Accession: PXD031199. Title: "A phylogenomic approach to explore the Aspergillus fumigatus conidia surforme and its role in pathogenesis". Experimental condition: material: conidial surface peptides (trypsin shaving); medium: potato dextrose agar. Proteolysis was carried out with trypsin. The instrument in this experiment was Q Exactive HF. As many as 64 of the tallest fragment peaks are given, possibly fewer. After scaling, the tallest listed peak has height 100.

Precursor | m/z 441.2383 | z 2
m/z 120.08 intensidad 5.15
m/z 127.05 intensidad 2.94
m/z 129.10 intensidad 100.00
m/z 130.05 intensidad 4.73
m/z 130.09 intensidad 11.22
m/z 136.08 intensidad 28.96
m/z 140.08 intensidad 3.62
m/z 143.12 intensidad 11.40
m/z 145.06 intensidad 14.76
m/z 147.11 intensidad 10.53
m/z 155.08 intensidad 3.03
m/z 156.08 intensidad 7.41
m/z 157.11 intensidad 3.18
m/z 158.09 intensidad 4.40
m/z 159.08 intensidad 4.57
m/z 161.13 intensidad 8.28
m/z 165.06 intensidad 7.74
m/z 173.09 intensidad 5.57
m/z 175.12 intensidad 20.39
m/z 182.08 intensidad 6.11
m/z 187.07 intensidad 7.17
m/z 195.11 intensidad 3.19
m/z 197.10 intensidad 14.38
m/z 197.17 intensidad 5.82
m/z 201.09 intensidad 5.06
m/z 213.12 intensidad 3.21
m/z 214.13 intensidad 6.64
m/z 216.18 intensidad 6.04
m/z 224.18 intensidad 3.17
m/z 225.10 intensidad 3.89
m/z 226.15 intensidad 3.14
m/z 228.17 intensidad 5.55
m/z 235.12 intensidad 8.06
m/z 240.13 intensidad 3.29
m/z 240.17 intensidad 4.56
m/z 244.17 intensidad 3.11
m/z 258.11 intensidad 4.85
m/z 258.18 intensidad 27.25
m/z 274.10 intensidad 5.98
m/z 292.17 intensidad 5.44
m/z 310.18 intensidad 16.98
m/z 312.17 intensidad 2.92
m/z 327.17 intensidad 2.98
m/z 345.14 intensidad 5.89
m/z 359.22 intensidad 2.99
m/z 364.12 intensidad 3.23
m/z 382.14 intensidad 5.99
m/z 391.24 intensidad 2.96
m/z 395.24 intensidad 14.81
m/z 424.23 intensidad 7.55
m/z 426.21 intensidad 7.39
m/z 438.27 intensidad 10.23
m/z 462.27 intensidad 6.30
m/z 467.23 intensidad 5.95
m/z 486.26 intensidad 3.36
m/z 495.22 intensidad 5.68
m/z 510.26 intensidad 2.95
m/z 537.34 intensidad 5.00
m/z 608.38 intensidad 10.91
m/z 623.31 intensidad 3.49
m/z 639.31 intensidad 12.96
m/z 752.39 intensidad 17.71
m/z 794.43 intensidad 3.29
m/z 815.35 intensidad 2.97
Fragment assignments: 147.11: y1, 310.18: y2, 438.27: y3, 537.34: y4, 608.38: y5, 794.43: y7, 145.06: b2, 274.10: b3, 345.14: b4, 129.10: y1-H2O, 130.09: y1-NH3, 292.17: y2-H2O, 127.05: b2-H2O, 258.11: internal GEA, 391.24: internal VKY, 462.27: internal AVKY, 136.08: Imm-Y
Assignment: SGEAVKYK (almost certain, 99%)
Modified residues: none
Intensity explained: 44%
Bond coverage: 7 of 7
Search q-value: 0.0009
Neutral mass: 880.462 Da
Order taken from the database: none